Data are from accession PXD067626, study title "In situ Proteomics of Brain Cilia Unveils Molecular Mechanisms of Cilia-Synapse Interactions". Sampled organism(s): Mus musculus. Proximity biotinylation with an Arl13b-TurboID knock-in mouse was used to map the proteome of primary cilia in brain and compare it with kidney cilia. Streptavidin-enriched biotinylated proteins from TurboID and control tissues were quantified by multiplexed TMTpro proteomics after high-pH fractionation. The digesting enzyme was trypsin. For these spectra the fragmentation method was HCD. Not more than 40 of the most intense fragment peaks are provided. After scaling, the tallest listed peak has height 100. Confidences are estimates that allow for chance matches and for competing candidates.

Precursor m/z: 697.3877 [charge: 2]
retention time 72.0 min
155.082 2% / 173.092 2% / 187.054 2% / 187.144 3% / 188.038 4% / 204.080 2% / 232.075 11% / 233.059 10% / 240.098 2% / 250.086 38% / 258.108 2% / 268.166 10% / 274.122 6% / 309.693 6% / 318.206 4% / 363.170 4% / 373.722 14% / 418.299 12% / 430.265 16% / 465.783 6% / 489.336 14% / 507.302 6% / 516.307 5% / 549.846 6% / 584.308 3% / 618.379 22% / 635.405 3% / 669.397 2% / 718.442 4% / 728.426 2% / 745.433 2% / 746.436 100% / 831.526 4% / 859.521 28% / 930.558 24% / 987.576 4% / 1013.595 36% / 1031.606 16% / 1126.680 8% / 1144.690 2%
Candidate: [TMTpro]-LAEQIATLC[Carbamidomethyl]A
Probability correct: 0.99
Modified residues: a TMTpro tag on the N-terminus and carbamidomethylation on C9
Precursor error: +0.1 ppm
From protein: Syntaxin-binding protein 1 (Stxbp1, O08599)
Protein's organism: Mus musculus
Residues whose order the peaks leave open: C9-A10
Assigned peaks:
250.086: y2 +C[Carbamidomethyl]A
363.170: y3 +L
418.299: b1 +[TMTpro]-L
489.336: b2 +A
618.379: b3 +E
746.436: b4 +Q
859.521: b5 +I
930.558: b6 +A
1031.606: b7 +T
1144.690: b8 +L
232.075: y2-H2O
728.426: b4-H2O
1013.595: b7-H2O
1126.680: b8-H2O
718.442: a4
831.526: a5
155.082: int AT-H2O
173.092: int AT
240.098: int EQ-H2O
258.108: int EQ
274.122: int LC[Carbamidomethyl]